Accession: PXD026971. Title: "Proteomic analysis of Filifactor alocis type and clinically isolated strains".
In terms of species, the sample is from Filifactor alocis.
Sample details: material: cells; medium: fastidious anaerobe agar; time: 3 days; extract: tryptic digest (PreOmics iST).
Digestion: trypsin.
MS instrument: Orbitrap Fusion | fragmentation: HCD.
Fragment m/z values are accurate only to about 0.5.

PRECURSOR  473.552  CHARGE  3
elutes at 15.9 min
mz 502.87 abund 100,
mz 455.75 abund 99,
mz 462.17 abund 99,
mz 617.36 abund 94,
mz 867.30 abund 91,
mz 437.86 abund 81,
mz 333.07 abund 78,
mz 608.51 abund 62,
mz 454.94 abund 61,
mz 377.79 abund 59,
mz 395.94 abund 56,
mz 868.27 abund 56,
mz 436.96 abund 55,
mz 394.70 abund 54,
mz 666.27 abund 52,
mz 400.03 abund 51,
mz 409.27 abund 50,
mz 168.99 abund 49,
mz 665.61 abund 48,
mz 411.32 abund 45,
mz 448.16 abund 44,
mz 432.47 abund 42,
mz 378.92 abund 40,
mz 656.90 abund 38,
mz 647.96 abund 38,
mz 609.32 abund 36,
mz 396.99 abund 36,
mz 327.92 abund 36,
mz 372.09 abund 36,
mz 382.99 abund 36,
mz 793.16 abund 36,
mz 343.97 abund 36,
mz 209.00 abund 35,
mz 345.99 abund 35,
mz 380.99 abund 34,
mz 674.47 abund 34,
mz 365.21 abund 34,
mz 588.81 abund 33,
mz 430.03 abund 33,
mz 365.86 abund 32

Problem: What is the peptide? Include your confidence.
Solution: ANGTAHSNGFEASR, 99%

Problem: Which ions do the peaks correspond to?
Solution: {"333.07": "y3", "343.97": "b4", "462.17": "y4", "502.87": "y9++", "588.81": "y11++", "617.36": "y12++", "666.27": "y6", "674.47": "y13++", "867.30": "y8", "868.27": "y8 M+1"}

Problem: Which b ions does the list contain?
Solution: b4.

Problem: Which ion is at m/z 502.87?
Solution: The ion observed at m/z 502.87 is y9++. It represents the last 9 residues (HSNGFEASR), charge 2+.

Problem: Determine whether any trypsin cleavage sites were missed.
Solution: No site was missed.

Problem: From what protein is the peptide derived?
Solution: SLH domain-containing protein (HMPREF0389_01571, D6GTY1), residues 596 to 609.